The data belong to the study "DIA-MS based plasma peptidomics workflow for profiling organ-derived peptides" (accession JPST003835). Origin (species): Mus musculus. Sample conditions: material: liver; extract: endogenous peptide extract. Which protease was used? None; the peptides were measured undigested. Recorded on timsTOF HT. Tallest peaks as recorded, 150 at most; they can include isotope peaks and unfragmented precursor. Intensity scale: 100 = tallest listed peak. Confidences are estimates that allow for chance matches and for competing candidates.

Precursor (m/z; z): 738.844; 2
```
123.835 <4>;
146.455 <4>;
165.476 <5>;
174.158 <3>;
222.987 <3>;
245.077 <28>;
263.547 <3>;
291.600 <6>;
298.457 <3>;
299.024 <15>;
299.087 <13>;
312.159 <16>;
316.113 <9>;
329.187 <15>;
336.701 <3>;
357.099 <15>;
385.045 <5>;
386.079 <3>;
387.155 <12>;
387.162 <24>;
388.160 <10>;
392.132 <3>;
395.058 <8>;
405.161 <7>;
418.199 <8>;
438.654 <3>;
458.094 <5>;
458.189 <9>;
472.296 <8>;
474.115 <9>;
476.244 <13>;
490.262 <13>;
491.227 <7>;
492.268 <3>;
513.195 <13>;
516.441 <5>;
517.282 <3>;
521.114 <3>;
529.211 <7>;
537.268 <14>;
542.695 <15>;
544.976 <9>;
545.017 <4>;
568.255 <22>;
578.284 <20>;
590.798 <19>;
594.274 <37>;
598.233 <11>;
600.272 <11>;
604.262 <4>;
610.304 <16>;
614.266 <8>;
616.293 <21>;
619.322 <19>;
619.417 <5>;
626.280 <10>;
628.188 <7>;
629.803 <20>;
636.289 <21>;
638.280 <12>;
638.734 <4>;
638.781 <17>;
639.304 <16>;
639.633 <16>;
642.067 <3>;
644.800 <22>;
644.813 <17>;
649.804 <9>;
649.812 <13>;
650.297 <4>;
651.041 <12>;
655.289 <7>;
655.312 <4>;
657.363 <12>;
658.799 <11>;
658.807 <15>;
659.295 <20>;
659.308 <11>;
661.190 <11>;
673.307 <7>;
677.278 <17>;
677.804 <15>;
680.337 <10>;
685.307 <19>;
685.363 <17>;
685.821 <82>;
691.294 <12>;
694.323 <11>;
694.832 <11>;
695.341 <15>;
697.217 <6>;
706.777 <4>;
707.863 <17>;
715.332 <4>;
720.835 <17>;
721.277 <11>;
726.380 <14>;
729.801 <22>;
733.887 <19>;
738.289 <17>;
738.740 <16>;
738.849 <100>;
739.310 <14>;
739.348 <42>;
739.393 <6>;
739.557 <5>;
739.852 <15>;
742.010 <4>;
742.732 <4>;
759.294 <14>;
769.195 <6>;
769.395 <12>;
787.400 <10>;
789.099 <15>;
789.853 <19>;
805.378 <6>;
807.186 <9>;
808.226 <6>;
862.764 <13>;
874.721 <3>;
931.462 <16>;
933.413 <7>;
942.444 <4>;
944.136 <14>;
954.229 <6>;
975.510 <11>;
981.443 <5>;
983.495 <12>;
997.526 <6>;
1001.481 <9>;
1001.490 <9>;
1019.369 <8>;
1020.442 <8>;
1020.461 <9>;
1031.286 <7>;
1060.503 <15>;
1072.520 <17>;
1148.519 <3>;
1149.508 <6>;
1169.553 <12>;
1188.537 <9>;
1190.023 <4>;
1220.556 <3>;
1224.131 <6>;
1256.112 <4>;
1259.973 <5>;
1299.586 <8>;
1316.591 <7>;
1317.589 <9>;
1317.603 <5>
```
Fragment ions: 405.161 = y4 | 604.262 = y7 | 691.294 = y8 | 933.413 = y10 | 1020.442 = y11 | 1148.519 = y12 | 329.187 = b3 | 673.307 = b6 | 1001.490 = b10 | 1072.520 = b11 | 594.274 = b12++ | 1316.591 = b13 | 658.799 = b13++ | 694.323 = b14++ | 387.155 = y4-H2O | 458.189 = y5-H2O | 312.159 = b3-NH3 | 655.312 = b6-H2O | 983.495 = b10-H2O | 1169.553 = b12-H2O | 1299.586 = b13-NH3 | 649.804 = b13-H2O++ | 650.297 = b13-NH3++ | 685.307 = b14-H2O++ | 316.113 = ADE internal | 1317.589 = b13 isotope | 1317.603 = b13 isotope
Sequence: EKAQSELSGAADEAA 0.99
Modified residues: none
Bond coverage: 11 of 14
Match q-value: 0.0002
Protein match: ATP synthase F(1) complex subunit delta, mitochondrial (Atp5f1d, Q9D3D9)
Residues: 135-149
Species: Mus musculus